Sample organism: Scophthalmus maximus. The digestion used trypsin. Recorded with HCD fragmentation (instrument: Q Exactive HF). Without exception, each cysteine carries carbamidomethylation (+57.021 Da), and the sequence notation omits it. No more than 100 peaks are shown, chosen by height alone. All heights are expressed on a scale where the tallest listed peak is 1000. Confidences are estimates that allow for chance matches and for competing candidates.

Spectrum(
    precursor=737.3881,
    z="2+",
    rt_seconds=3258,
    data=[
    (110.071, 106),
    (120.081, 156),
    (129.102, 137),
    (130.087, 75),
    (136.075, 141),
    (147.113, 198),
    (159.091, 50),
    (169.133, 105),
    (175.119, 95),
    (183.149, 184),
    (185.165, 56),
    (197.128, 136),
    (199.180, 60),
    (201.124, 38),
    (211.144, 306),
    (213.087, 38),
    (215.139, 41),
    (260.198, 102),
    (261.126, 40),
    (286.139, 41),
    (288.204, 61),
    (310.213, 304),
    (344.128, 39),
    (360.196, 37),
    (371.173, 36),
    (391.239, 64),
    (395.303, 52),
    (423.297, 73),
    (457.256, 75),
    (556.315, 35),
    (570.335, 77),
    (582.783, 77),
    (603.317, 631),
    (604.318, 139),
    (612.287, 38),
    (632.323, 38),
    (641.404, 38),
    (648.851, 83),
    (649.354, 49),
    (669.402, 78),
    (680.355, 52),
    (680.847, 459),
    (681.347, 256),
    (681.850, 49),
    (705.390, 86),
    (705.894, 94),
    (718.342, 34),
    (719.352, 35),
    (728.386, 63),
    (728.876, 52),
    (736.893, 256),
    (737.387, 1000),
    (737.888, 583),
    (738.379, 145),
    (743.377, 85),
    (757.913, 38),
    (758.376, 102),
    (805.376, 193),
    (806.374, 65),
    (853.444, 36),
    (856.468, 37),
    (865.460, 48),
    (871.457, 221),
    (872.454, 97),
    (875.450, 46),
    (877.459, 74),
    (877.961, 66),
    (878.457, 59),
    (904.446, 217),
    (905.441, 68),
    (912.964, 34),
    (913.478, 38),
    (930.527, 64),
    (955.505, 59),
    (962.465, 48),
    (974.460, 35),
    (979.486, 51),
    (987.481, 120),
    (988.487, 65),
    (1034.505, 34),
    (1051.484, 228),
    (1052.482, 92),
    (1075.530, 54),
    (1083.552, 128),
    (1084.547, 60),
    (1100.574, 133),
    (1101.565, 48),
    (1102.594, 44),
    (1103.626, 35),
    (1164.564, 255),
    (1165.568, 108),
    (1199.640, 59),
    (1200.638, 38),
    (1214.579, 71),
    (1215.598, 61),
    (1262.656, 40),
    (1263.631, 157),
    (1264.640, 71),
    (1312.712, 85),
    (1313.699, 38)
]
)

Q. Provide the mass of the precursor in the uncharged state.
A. 1472.762 Da, i.e. (m/z − 1.00728) × 2.

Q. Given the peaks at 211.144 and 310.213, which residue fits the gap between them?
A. Delta = 99.069; match: valine (V) (residue mass 99.068).

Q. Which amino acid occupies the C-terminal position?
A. Lysine (K).

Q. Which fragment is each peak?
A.
m/z 147.113: y1 +K
m/z 260.198: y2 +I
m/z 391.239: y3 +M
m/z 603.317: y5 +PD
m/z 718.342: y6 +D
m/z 805.376: y7 +S
m/z 904.446: y8 +V
m/z 1051.484: y9 +M(+15.99)
m/z 1164.564: y10 +L
m/z 582.783: y10^2+
m/z 1263.631: y11 +V
m/z 632.323: y11^2+
m/z 680.847: y12^2+ +P
m/z 211.144: b2 +LP
m/z 310.213: b3 +V
m/z 423.297: b4 +L
m/z 570.335: b5 +M(+15.99)
m/z 669.402: b6 +V
m/z 871.457: b8 +SD
m/z 1214.579: b11 +PDM
m/z 129.102: y1-H2O
m/z 130.087: y1-NH3
m/z 987.481: y9-CH4SO
m/z 1199.640: y11-CH4SO
m/z 648.851: y12-CH4SO^2+
m/z 853.444: b8-H2O
m/z 183.149: a2
m/z 395.303: a4
m/z 641.404: a6
m/z 705.390: prec-CH4SO^2+
m/z 728.386: prec-H2O^2+
m/z 728.876: prec-NH3^2+
m/z 737.387: prec^2+
m/z 169.133: internal PV-CO
m/z 197.128: internal PV
m/z 213.087: internal DP
m/z 261.126: internal LM(+15.99)
m/z 344.128: internal PDM
m/z 360.196: internal VLM(+15.99)
m/z 556.315: internal PVLM(+15.99)V
m/z 604.318: y5 13C
m/z 649.354: y12-CH4SO^2+ 13C
m/z 681.347: y12^2+ 13C
m/z 681.850: y12^2+ 13C2
m/z 705.894: prec-CH4SO^2+ 13C
m/z 737.888: prec^2+ 13C
m/z 806.374: y7 13C
m/z 872.454: b8 13C
m/z 988.487: y9-CH4SO 13C
m/z 1052.482: y9 13C
m/z 1165.568: y10 13C
m/z 1200.638: y11-CH4SO 13C
m/z 1264.640: y11 13C

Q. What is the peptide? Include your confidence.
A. LPVLM(+15.99)VSDPDMIK
How sure: 99%

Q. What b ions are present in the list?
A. b2, b3, b4, b5, b6, b8 and b11.

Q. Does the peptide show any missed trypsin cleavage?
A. Zero.

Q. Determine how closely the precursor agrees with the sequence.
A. Error in ppm: -0.2 (calculated m/z 737.3882).